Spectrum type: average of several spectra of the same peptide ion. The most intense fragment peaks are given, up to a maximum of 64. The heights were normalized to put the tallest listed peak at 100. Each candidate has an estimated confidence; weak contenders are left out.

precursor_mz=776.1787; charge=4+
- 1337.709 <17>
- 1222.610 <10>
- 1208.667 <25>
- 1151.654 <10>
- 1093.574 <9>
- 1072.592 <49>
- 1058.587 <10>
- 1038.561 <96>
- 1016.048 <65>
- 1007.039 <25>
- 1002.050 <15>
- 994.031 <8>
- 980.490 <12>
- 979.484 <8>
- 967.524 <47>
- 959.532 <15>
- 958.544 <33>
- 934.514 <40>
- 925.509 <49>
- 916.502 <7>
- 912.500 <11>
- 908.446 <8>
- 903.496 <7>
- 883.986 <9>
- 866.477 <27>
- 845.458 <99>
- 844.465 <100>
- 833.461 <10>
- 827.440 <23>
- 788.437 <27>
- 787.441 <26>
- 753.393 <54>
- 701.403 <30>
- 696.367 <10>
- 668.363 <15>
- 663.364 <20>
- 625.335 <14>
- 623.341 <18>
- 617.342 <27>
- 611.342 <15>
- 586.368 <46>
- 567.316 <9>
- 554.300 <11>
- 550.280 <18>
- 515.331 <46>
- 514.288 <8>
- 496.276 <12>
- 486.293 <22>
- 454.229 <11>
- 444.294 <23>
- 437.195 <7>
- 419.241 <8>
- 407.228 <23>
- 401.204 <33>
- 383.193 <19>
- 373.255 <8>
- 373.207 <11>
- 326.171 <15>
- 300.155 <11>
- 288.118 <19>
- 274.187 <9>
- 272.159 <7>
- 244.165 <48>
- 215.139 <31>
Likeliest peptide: IPAHMIIIASHRPDITTYLLGSN(deam)AAAVVR
Assignment confidence: 0.99
Could also be: none
Formula: C139H229N39O39S | From protein: Universal stress protein F (uspF, P37903) | Protein positions: 106-134 | Species: Escherichia coli
Assignments: 845.458 -> y9, 1016.048 -> b18^2+, 1072.592 -> b19^2+, 925.509 -> b17-18^2+, 586.368 -> y6, 515.331 -> y5, 934.514 -> b17^2+, 958.544 -> y10, 215.139 -> internal-IT, 701.403 -> y7, 788.437 -> y8, 1007.039 -> b18-18^2+, 444.294 -> y4, 827.440 -> y9-18, 663.364 -> b6, 550.280 -> b5, 623.341 -> b17^3+, 668.363 -> y13^2+, 959.532 -> y18^2+, 326.171 -> internal-PDI, 833.461 -> b15^2+, 883.986 -> b16^2+, 274.187 -> y2, 419.241 -> b4, 373.255 -> y3, 437.195 -> internal-PAHM, 272.159 -> internal-IAS

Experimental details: The sample was obtained from Escherichia coli. Ion dissociation was performed by HCD.